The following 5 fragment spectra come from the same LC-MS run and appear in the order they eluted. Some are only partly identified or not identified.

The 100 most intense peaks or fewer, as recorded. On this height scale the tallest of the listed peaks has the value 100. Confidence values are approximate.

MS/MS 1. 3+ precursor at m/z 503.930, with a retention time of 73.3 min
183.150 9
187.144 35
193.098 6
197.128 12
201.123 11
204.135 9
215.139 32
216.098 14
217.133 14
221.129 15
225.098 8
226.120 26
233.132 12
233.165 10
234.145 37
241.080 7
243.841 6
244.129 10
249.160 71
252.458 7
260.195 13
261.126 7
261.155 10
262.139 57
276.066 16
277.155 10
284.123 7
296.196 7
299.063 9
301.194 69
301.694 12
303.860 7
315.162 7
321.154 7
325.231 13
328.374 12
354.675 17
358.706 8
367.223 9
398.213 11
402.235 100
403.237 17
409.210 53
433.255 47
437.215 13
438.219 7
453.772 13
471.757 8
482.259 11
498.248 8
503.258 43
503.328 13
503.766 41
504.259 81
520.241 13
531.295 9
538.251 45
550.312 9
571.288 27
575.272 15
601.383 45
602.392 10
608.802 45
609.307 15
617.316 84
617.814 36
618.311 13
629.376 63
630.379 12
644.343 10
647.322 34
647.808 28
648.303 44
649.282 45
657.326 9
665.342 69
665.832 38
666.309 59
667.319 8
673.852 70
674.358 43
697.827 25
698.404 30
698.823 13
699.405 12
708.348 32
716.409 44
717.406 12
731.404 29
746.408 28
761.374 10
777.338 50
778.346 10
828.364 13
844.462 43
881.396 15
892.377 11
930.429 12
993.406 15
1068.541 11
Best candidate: YLRPVSQQEFDK
Estimated confidence: 99%
Molecular formula: C68H104N18O21
Calculated monoisotopic mass: 1508.7623 Da
Matched peaks: y2 (262.139) | y3 (409.210) | y4 (538.251) | y5 (666.309) | y7 (881.396) | y10(2+) (617.316) | y11(2+) (673.852) | b2 (277.155) | b3 (433.255) | b3(2+) (217.133) | b5 (629.376) | b6 (716.409) | b6(2+) (358.706) | b7 (844.462) | y2-18 (244.129) | y4-18 (520.241) | y5-18 (648.303) | y5-17 (649.282) | y6-17 (777.338) | y10-17(2+) (608.802) | y11-17(2+) (665.342) | b6-18 (698.404) | a2 (249.160) | a5 (601.383) | precursor-17(3+) (498.248) | int PV (197.128) | int SQ (216.098) | a5 isotope (602.392) | y10-17(2+) isotope (609.307) | y10(2+) isotope (617.814) | y10(2+) 2nd isotope (618.311) | b5 isotope (630.379) | y11(2+) isotope (674.358) | b6-18 isotope (699.405) | b6 isotope (717.406) | y6-17 isotope (778.346)

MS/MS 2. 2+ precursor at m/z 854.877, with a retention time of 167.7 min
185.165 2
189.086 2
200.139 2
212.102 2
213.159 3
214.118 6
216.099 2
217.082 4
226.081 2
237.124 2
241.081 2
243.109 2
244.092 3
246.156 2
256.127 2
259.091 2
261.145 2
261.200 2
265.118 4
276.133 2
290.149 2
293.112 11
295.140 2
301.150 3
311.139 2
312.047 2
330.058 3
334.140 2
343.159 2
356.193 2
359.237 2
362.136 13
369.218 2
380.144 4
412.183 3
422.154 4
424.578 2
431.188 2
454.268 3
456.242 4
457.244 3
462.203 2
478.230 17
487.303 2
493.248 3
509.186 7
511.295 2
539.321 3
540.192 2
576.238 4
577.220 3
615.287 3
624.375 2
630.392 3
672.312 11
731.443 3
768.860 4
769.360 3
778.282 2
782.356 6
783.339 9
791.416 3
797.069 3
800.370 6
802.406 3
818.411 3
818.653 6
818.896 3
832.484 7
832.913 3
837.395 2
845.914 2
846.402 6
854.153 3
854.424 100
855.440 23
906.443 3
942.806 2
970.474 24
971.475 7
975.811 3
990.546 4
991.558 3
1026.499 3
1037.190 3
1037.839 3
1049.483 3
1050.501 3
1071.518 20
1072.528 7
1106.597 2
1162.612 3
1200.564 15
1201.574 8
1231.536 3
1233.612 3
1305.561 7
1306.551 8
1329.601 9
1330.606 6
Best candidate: DTYEETGLQGHPSQF
Estimated confidence: 99%
Molecular formula: C74H105N19O28
Calculated monoisotopic mass: 1707.7376 Da
Matched peaks: y4 (478.230) | y5 (615.287) | y6 (672.312) | y7 (800.370) | y9 (970.474) | y10 (1071.518) | y11 (1200.564) | y12 (1329.601) | b2 (217.082) | b3 (380.144) | b4 (509.186) | b11 (1231.536) | y2-18 (276.133) | y7-18 (782.356) | y7-17 (783.339) | b3-18 (362.136) | b7-18 (778.282) | a2 (189.086) | int SQ (216.099) | int TY-28 (237.124) | int EE-18 (241.081) | int EE (259.091) | int TY (265.118) | int YE (293.112) | int GLQG (356.193) | int YEE (422.154) | y9 isotope (971.475) | y10 isotope (1072.528) | y11 isotope (1201.574) | y12 isotope (1330.606)

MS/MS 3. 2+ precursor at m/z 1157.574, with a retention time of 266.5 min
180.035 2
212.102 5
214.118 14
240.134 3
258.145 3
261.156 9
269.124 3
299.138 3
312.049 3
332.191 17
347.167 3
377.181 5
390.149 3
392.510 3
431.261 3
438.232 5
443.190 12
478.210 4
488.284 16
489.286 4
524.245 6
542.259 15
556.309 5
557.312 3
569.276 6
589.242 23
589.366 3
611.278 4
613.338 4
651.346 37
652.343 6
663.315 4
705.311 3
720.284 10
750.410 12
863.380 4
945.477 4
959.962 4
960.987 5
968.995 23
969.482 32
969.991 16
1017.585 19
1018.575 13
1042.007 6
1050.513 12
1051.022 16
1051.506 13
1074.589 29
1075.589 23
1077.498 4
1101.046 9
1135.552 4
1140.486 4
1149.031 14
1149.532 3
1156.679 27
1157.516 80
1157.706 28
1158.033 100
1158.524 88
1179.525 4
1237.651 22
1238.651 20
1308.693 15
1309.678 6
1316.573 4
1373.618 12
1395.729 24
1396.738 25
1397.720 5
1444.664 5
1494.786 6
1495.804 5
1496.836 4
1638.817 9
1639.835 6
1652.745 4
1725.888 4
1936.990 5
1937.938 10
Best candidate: VNYPN[Deamidated]SGSVSAYGPGLVYGVANK
Estimated confidence: 80%
Close rivals: VNYPNSGSVSAYGPGLVYGVANK selected as M+1, 15%
Matched peaks, taking the likeliest candidate: y2 (261.156) | y3 (332.191) | y4 (431.261) | y5 (488.284) | y6 (651.346) | y7 (750.410) | y10 (1017.585) | y11 (1074.589) | y12 (1237.651) | y13 (1308.693) | y14 (1395.729) | y15 (1494.786) | y17 (1638.817) | y18 (1725.888) | y20 (1937.938) | y20(2+) (969.482) | b2 (214.118) | b3 (377.181) | b11 (1077.498) | y20-17(2+) (960.987) | y21-18(2+) (1042.007) | int GPG (212.102) | int VSA-18 (240.134) | int VSA (258.145) | y5 isotope (489.286) | y20(2+) isotope (969.991) | y11 isotope (1075.589) | y12 isotope (1238.651) | y14 isotope (1396.738)

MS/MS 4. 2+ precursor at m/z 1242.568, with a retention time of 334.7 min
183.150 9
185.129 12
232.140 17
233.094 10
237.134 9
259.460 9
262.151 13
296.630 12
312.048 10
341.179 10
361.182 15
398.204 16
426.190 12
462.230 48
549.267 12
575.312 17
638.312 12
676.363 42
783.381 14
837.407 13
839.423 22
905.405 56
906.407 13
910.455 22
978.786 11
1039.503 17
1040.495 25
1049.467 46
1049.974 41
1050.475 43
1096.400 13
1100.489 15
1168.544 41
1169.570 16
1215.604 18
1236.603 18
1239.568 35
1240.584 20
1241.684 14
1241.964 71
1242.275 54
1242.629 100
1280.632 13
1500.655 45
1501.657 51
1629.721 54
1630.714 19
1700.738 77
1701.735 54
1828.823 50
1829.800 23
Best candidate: ALSN[Deamidated]PTAQAEC[Carbamidomethyl]TAEEAYTLTEGR
Estimated confidence: 90%
Close rivals: ALSNPTAQAEC[Carbamidomethyl]TAEEAYTLTEGR selected as M+1, 5%
A deamidated peptide is hard to tell from a heavier isotope of the unmodified one.
Molecular formula: C102H162N28O42S
Calculated monoisotopic mass: 2483.1122 Da
Matched peaks, taking the likeliest candidate: y2 (232.140) | y3 (361.182) | y4 (462.230) | y5 (575.312) | y6 (676.363) | y7 (839.423) | y8 (910.455) | y9 (1039.503) | y10 (1168.544) | y11 (1239.568) | y13 (1500.655) | y14 (1629.721) | y15 (1700.738) | y16 (1828.823) | y19(2+) (1049.467) | b2 (185.129) | b7-18 (638.312) | b9-18 (837.407) | int PTAQ (398.204) | y19(2+) isotope (1049.974) | y19(2+) 2nd isotope (1050.475) | y13 isotope (1501.657) | y14 isotope (1630.714) | y15 isotope (1701.735)

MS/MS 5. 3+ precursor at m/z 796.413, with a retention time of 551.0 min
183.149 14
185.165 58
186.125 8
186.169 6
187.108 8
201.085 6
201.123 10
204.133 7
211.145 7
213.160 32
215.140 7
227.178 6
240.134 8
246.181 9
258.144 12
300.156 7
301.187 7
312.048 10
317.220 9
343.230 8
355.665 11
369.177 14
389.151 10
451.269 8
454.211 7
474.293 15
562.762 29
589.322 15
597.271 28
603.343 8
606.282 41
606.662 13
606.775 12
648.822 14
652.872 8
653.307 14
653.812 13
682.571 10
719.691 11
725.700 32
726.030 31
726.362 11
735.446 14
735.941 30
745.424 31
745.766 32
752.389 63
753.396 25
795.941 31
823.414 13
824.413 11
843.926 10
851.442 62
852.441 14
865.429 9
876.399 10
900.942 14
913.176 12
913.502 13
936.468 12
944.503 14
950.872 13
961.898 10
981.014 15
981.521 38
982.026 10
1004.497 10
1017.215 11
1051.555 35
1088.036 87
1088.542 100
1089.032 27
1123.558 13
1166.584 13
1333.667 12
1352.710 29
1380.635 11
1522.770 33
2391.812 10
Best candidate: VLPAAEFHGLWDSLVYDVEVK
Estimated confidence: 90%
Molecular formula: C113H167N25O32
Calculated monoisotopic mass: 2386.2209 Da
Matched peaks: y2 (246.181) | y4 (474.293) | y5 (589.322) | y6 (752.389) | y7 (851.442) | y9 (1051.555) | y10 (1166.584) | y13 (1522.770) | y19(2+) (1088.036) | b2 (213.160) | a2 (185.165) | int PAA (240.134) | int PAAE (369.177) | a2 isotope (186.169) | y6 isotope (753.396) | y7 isotope (852.441) | y19(2+) isotope (1088.542)

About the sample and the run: The sample was obtained from Homo sapiens. Ion dissociation was performed by HCD.